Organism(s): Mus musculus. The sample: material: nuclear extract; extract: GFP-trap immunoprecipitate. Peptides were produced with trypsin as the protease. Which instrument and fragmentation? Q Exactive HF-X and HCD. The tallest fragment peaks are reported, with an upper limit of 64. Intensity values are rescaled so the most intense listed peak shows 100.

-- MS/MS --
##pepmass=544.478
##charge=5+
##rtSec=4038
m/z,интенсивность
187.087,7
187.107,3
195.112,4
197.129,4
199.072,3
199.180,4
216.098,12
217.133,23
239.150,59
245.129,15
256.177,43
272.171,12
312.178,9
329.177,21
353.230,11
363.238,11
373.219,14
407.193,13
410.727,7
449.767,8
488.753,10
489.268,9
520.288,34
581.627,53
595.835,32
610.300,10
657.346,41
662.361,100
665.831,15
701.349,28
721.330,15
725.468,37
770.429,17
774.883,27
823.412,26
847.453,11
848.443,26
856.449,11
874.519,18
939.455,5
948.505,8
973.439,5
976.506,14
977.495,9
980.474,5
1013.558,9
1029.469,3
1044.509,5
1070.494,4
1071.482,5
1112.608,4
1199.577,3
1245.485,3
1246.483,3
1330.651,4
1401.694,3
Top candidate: VRPPPDWQPPFACDVDKLHFTPR
How sure: high
Monoisotopic mass: 2717.3537 Da
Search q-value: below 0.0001
Protein match: Lysine-specific demethylase 5B (Kdm5b, Q80Y84)
Measured neutral mass: 2717.354 Da
Order not fixed by the main ion series: V1-R2, P4-D6, C13-V15, P22-R23
Annotated peaks:
mz,ion
662.361,b_6
239.150,b_2-NH3
581.627,y_15(3+)
256.177,b_2
657.346,y_5
520.288,y_4
701.349,y_12(2+)
774.883,y_13(2+)
823.412,y_14(2+)
848.443,b_7
217.133,b_4-NH3(2+)
329.177,y_5(2+)
770.429,y_6
721.330,internal PPPDWQ
245.129,internal PF
665.831,y_11(2+)
373.219,y_3
976.506,b_8
407.193,internal PPPD
272.171,y_2
353.230,b_3
488.753,b_8(2+)
1013.558,y_8
948.505,a_8
449.767,y_7(2+)
195.112,internal PP
1330.651,y_11
1401.694,y_12